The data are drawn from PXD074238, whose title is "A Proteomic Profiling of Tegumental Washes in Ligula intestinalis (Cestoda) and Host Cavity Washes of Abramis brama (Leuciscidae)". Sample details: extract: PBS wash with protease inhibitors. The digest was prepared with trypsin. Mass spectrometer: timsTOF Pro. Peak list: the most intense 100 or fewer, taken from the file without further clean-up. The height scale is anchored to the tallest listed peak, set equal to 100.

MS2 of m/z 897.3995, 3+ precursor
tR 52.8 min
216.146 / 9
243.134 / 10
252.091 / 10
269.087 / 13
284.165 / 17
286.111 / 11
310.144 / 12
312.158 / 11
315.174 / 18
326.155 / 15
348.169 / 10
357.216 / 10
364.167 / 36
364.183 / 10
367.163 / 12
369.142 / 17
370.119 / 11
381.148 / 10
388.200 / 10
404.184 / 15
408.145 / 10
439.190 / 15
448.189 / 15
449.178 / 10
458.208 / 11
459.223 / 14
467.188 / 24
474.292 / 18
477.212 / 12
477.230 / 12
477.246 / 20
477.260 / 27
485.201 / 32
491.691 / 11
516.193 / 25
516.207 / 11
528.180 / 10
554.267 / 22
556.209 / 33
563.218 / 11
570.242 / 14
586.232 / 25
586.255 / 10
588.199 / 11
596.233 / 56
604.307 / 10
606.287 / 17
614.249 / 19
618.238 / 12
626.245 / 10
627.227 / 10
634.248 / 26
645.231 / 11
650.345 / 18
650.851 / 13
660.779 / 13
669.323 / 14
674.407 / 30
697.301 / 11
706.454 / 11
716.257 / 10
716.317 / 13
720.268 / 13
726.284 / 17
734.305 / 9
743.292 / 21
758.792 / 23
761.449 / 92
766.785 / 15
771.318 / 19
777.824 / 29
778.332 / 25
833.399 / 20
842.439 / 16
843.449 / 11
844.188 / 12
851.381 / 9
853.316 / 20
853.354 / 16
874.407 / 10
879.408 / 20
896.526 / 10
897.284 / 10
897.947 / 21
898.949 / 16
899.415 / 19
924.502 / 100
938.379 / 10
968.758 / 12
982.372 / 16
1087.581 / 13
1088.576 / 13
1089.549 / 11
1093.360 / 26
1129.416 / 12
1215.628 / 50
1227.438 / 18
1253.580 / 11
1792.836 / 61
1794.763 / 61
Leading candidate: (+27.99)-NSGPTEEQEEC(+57.02)SVGAYYSTVDVIK
Estimated confidence: 35%
Explained peaks: 269.087 b3-H2O, 467.188 b5-H2O, 474.292 y4, 485.201 b5, 516.193 EEQE internal, 596.233 b6-H2O, 614.249 b6, 674.407 y6, 743.292 b7, 761.449 y7, 853.316 b8-H2O, 924.502 y8, 982.372 b9-H2O, 1087.581 y9, 1088.576 y9 isotope, 1129.416 b10, 1215.628 y11